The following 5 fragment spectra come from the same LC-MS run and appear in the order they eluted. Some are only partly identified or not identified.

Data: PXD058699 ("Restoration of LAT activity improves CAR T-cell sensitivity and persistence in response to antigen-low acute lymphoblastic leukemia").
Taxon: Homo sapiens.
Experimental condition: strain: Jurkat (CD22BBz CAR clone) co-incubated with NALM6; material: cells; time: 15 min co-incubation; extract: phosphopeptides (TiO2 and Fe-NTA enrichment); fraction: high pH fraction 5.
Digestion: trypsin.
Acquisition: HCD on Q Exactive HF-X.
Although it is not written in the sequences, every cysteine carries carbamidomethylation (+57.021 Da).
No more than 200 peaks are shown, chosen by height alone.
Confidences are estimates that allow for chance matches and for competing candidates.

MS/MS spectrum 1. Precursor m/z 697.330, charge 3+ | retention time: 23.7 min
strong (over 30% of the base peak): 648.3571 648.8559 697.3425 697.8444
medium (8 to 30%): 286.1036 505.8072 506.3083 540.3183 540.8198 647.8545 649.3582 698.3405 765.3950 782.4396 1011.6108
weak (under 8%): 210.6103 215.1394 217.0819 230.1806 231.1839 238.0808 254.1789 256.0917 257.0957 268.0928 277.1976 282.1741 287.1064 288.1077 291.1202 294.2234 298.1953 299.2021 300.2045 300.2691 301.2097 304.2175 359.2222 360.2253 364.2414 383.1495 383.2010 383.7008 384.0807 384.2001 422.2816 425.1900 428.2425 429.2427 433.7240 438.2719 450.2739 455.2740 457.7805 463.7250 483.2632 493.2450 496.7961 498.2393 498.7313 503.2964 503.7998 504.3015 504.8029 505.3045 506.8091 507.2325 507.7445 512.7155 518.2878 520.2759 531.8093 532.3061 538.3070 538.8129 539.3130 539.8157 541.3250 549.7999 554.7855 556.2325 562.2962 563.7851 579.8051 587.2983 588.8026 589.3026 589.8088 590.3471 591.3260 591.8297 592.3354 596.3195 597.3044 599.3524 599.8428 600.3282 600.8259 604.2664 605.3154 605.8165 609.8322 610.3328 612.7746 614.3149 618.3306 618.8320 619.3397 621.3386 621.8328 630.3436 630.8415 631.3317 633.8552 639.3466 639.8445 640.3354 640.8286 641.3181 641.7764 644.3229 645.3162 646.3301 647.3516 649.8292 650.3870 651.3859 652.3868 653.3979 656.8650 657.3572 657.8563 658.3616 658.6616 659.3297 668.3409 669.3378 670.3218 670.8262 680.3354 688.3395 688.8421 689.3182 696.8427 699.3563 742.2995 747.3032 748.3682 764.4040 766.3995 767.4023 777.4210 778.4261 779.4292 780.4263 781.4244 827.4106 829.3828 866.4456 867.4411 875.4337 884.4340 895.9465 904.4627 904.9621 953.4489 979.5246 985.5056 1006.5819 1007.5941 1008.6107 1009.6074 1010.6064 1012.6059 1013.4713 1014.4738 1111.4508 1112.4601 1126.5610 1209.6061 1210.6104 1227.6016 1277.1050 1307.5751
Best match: SPPR[+6.0201]EGS[+79.9663]QGELTPANSQSR[+6.0201]
Chance of being right: 60%
Also possible: S[+79.9663]PPR[+6.0201]EGSQGELTPANSQSR[+6.0201] (30%)
Species: Homo sapiens; Observed mass: 2088.968 Da
Ion assignments, taking the likeliest candidate:
mz,ion
383.2010,y7++
383.7008,y7++ isotope
384.2001,y7++ 2nd isotope
433.7240,y8++
483.2632,y4
554.7855,y10++
556.2325,b10++
563.7851,b11-H3PO4++
597.3044,y5
612.7746,b11++
614.3149,b12-H3PO4++
668.3409,y6
699.3563,b7-H3PO4
748.3682,y7-NH3
765.3950,y7
766.3995,y7 isotope
767.4023,y7 2nd isotope
827.4106,b8-H3PO4
866.4456,y8
867.4411,y8 isotope
884.4340,b9-H3PO4
904.4627,y17-H3PO4++
904.9621,y17-H3PO4++ isotope
953.4489,y17++
979.5246,y9
1013.4713,b10-H3PO4
1014.4738,b10-H3PO4 isotope
1111.4508,b10
1112.4601,b10 isotope
1126.5610,b11-H3PO4
1227.6016,b12-H3PO4
1307.5751,b12-H2O

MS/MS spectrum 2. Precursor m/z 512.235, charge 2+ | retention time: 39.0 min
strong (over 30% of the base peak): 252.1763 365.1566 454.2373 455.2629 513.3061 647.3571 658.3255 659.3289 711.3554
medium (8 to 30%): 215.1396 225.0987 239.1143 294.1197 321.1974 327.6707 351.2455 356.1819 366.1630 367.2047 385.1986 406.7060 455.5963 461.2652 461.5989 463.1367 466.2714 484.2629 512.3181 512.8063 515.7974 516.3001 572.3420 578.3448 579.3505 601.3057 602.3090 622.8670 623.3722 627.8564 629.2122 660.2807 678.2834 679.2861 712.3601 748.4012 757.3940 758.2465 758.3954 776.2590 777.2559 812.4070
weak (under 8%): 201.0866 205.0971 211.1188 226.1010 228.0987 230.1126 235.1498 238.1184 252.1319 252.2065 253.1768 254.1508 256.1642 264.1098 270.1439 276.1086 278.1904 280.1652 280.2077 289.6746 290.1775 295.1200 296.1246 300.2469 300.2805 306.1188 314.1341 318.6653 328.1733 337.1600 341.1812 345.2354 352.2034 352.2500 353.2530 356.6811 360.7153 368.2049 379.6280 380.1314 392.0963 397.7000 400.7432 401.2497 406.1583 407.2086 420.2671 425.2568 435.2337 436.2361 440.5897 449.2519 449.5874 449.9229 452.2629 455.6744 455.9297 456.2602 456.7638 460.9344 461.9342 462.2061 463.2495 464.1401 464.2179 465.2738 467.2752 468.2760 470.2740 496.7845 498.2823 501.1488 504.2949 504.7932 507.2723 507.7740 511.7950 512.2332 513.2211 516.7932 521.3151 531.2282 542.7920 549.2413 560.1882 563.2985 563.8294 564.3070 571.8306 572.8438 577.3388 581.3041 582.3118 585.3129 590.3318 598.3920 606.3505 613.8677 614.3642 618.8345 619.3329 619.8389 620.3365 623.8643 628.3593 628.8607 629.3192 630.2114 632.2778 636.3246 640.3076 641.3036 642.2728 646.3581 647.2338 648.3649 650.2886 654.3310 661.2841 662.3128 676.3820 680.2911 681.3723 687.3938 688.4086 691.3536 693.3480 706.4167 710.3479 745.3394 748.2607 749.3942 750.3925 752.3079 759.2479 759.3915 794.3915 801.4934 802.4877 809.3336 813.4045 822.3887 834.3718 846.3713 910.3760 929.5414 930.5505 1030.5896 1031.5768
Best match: LTGS[+79.9663]TVGM[+15.9949]R[+6.0201]
Chance of being right: 98%
Modified residues: phosphorylation on S4, oxidation on M8 and a heavy SILAC label on R9; Molecular formula: C31[13C]6H69N12O17PS; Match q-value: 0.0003; Species: Homo sapiens; Observed mass: 1022.455 Da
Ion assignments:
mz,ion
215.1396,b2
254.1508,b3-H2O
321.1974,y3-CH4SO
327.6707,y6-H3PO4++
328.1733,y6-H3PO4++ isotope
341.1812,b4-H3PO4
356.1819,y7-H3PO4++
356.6811,y7-H3PO4++ isotope
385.1986,y3
406.7060,y8-H3PO4++
407.2086,y8-H3PO4++ isotope
420.2671,y4-CH4SO
463.2495,precursor-H3PO4++
484.2629,y4
512.2332,precursor++
521.3151,y5-CH4SO
585.3129,y5
654.3310,y6-H3PO4
678.2834,b7-H2O
679.2861,b7-H2O isotope
680.2911,b7-H2O 2nd isotope
711.3554,y7-H3PO4
712.3601,y7-H3PO4 isotope
745.3394,y7-CH4SO
752.3079,y6
809.3336,y7
812.4070,y8-H3PO4
813.4045,y8-H3PO4 isotope
910.3760,y8

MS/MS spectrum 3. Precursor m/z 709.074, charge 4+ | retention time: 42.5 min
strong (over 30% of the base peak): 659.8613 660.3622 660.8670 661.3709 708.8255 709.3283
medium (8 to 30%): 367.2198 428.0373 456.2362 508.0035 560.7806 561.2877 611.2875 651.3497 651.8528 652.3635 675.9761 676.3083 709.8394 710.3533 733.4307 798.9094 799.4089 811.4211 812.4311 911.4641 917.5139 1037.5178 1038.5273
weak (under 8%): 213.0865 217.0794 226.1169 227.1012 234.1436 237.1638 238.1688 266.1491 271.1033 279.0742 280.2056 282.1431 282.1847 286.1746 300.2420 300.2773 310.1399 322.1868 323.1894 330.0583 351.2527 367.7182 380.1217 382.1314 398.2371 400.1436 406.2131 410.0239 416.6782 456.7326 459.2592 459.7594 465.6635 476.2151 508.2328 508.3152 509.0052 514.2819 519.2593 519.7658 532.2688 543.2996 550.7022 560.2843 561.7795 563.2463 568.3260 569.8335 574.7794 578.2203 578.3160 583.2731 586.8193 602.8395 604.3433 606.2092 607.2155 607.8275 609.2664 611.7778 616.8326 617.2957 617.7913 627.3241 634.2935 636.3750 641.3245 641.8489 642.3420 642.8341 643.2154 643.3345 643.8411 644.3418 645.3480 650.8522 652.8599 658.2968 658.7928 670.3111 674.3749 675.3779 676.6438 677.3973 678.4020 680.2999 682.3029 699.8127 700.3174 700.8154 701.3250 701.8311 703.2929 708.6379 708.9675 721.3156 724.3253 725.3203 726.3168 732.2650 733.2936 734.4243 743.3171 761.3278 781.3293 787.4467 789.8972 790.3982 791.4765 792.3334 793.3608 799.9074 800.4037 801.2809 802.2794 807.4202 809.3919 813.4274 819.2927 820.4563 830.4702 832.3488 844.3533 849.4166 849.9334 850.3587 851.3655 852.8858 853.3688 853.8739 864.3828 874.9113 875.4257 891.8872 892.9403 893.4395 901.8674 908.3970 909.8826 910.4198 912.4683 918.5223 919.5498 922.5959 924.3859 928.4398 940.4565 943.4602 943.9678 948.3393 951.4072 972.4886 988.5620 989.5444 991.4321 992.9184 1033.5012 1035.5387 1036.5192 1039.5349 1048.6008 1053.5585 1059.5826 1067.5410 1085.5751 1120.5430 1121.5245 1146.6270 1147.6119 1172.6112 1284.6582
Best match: S[+79.9663]R[+6.0201]DESASETSTPSEHSAAPSPQVEVR[+6.0201]
Chance of being right: 75%
Also possible: SR[+6.0201]DES[+79.9663]ASETSTPSEHSAAPSPQVEVR[+6.0201] (25%)
Species: Homo sapiens; Observed mass: 2832.267 Da
Ion assignments, taking the likeliest candidate:
mz,ion
280.2056,y2
367.2198,y6++
367.7182,y6++ isotope
459.2592,y8++
459.7594,y8++ isotope
465.6635,b8-H2O++
476.2151,b4-H3PO4
508.3152,y4
563.2463,b5-H3PO4
634.2935,b6-H3PO4
636.3750,y5
642.3420,y12++
643.2154,b5-H2O
721.3156,b7-H3PO4
732.2650,b6
733.2936,b21+++
733.4307,y6
789.8972,y15-H2O++
790.3982,y15-H2O++ isotope
798.9094,y15++
799.4089,y15++ isotope
799.9074,y15++ 2nd isotope
800.4037,y15++ 3rd isotope
801.2809,b7-H2O
802.2794,b7-H2O isotope
819.2927,b7
820.4563,y7
849.4166,y16++
850.3587,b8-H3PO4
851.3655,b8-H3PO4 isotope
892.9403,y17++
893.4395,y17++ isotope
909.8826,b18-H3PO4++
917.5139,y8
918.5223,y8 isotope
943.4602,y18++
943.9678,y18++ isotope
948.3393,b8
951.4072,b9-H3PO4
988.5620,y9
1059.5826,y10
1121.5245,y22-H2O++
1146.6270,y11

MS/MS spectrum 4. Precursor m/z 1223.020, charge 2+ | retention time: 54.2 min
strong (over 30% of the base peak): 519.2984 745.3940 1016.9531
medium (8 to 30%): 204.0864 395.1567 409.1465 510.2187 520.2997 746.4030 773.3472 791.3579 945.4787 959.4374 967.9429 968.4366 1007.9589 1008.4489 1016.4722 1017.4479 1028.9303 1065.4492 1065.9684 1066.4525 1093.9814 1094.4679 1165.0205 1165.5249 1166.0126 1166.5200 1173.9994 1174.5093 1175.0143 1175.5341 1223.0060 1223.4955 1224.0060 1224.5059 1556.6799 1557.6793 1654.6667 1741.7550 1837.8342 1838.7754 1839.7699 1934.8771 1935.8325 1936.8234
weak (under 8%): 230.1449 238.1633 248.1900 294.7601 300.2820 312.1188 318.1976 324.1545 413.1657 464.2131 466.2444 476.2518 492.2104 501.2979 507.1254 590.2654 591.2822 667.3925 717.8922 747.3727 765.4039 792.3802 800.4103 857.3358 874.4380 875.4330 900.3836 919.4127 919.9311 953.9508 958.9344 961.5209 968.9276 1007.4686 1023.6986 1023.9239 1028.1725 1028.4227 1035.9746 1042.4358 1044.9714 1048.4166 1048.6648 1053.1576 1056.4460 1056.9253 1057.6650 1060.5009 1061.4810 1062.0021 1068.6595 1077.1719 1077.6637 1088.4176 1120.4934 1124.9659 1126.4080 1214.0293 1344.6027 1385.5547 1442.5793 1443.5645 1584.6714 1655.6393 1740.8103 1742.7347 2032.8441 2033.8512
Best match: EEGPPPPSPDGASS[+79.9663]DAEPEPPSGR[+6.0201]
Chance of being right: 55%
Also possible: EEGPPPPSPDGAS[+79.9663]SDAEPEPPSGR[+6.0201] (35%)
Species: Homo sapiens; Observed mass: 2444.025 Da
Ion assignments, taking the likeliest candidate:
mz,ion
238.1633,y2
324.1545,internal PEP
395.1567,b4-H2O
413.1657,b4
476.2518,internal PPPPS
492.2104,b5-H2O
501.2979,y5-H2O
510.2187,b5
519.2984,y5
520.2997,y5 isotope
591.2822,internal PPPSPD
745.3940,y7
746.4030,y7 isotope
773.3472,b8-H2O
791.3579,b8
874.4380,y8
919.4127,y19-H3PO4++
945.4787,y9
967.9429,y20-H3PO4++
968.4366,y20-H3PO4++ isotope
1016.4722,y21-H3PO4++
1016.9531,y20++
1017.4479,y20++ isotope
1042.4358,b11-H2O
1044.9714,y22-H3PO4++
1056.4460,y21-H2O++
1056.9253,y21-NH3++
1060.5009,y10
1065.4492,y21++
1093.9814,y22++
1214.0293,precursor-H2O++
1223.0060,precursor++
1344.6027,y14-H3PO4
1385.5547,y13
1442.5793,y14
1556.6799,y16-H3PO4
1557.6793,y16-H3PO4 isotope
1654.6667,y16
1740.8103,y18-H3PO4
1837.8342,y19-H3PO4
1838.7754,y18
1839.7699,y18 isotope
1934.8771,y20-H3PO4
1935.8325,y19
1936.8234,y19 isotope
2032.8441,y20
2033.8512,y20 isotope

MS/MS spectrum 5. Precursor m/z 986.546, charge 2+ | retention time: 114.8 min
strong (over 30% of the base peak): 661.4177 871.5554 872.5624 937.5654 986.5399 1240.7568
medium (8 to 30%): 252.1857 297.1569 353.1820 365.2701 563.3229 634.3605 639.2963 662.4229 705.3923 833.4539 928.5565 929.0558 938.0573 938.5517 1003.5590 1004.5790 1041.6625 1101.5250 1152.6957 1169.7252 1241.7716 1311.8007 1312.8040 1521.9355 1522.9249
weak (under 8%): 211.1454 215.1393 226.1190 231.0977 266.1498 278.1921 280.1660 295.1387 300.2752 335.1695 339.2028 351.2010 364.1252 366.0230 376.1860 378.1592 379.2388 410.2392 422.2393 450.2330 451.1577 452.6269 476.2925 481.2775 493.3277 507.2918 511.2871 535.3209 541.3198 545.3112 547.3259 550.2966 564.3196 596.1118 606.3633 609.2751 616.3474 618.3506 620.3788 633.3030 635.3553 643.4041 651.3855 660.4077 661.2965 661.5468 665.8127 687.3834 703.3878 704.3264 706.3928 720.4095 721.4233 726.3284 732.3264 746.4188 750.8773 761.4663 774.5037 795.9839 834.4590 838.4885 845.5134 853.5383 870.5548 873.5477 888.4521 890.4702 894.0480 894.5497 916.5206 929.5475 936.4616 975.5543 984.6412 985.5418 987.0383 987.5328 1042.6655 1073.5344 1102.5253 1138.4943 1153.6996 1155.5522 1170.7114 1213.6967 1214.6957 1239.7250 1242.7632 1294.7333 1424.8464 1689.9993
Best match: SPVS[+79.9663]PLAAQGIPLPAQLTK[+4.0251]
Chance of being right: 90%
Also possible: S[+79.9663]PVSPLAAQGIPLPAQLTK[+4.0251] (10%)
Modified residues: phosphorylation on S4 and a SILAC label on K19; Molecular formula: C86H143[2H]4N22O28P; Species: Homo sapiens; Observed mass: 1971.077 Da
Ion assignments, taking the likeliest candidate:
mz,ion
211.1454,internal PL
215.1393,internal LT
252.1857,y2
266.1498,b3-H2O
297.1569,internal PAQ
353.1820,b4-H3PO4
364.1252,internal PVS[+79.9663]
365.2701,y3
410.2392,internal LPAQ
450.2330,b5-H3PO4
451.1577,b4
481.2775,internal PLAAQ
493.3277,y4
507.2918,internal PLPAQ
511.2871,internal PAQLT
563.3229,b6-H3PO4
620.3788,internal PLPAQL
633.3030,a6
634.3605,b7-H3PO4
643.4041,y6-H2O
661.2965,b6
661.4177,y6
662.4229,y6 isotope
705.3923,b8-H3PO4
706.3928,b8-H3PO4 isotope
732.3264,b7
761.4663,y15++
774.5037,y7
795.9839,y16-H3PO4++
833.4539,b9-H3PO4
834.4590,b9-H3PO4 isotope
845.5134,y17-H3PO4++
853.5383,y8-H2O
871.5554,y8
872.5624,y8 isotope
890.4702,b10-H3PO4
894.0480,y18-H3PO4++
894.5497,y18-H3PO4++ isotope
937.5654,precursor-H3PO4++
984.6412,y9
986.5399,precursor++
987.0383,precursor++ isotope
987.5328,precursor++ 2nd isotope
1003.5590,b11-H3PO4
1041.6625,y10
1042.6655,y10 isotope
1073.5344,a11
1101.5250,b11
1102.5253,b11 isotope
1152.6957,y11-NH3
1153.6996,y11-NH3 isotope
1169.7252,y11
1213.6967,b13-H3PO4
1214.6957,b13-H3PO4 isotope
1240.7568,y12
1311.8007,y13
1312.8040,y13 isotope
1521.9355,y15